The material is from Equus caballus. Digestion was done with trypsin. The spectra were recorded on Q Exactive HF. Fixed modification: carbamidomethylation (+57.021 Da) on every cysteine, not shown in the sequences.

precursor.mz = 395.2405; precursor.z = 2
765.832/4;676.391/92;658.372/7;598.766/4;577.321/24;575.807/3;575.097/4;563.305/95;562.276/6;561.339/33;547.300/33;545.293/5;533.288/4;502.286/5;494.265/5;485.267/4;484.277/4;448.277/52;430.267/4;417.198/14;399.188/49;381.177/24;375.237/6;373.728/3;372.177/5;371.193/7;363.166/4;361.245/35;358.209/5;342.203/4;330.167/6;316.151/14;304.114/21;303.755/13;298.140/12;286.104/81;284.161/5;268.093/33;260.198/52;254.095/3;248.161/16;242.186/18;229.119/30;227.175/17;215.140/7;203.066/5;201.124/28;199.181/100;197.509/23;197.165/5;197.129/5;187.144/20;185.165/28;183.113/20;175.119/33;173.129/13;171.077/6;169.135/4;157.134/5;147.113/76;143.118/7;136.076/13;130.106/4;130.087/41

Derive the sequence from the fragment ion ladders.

At charge 2+, a precursor m/z of 395.2405 gives a neutral mass of 788.466 Da.

Beginning at water plus a proton (19.018), read the y ions from the C-terminus:
y1 147.113: +128.095 = K
y2 260.198: +113.085 = L/I
y3 361.245: +101.047 = T
y4 448.277: +87.032 = S
y5 563.305: +115.028 = D
y6 676.391: +113.086 = L/I
The gap from the last y ion to the whole peptide (MH+) is 113.08, which corresponds to L/I

Reading from the N-terminal end, the b series starts at a proton (1.007):
b2 227.175: +226.168 = maybe L/I + L/I
b3 342.203: +115.028 = D

Answer: the peptide is ILDSTLK, with calculated mass 788.464 Da. The masses do not tell L from I, so that choice is not read from the ladders.

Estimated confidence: 98%
Peaks accounted for: 199.181 [a2]; 563.305 [y5]; 676.391 [y6]; 286.104 [int DST-H2O]; 147.113 [y1]; 448.277 [y4]; 260.198 [y2]; 130.087 [y1-NH3]; 361.245 [y3]; 229.119 [int LD]; 201.124 [int LD-CO]; 304.114 [int DST]; 187.144 [int TL-CO]; 242.186 [y2-H2O]; 227.175 [b2]; 316.151 [int LDS]; 417.198 [int LDST]; 298.140 [int LDS-H2O]; 215.140 [int TL]; 658.372 [y6-H2O]; 197.129 [int TL-H2O]; 545.293 [y5-H2O]; 203.066 [int DS]; 430.267 [y4-H2O]; 342.203 [b3]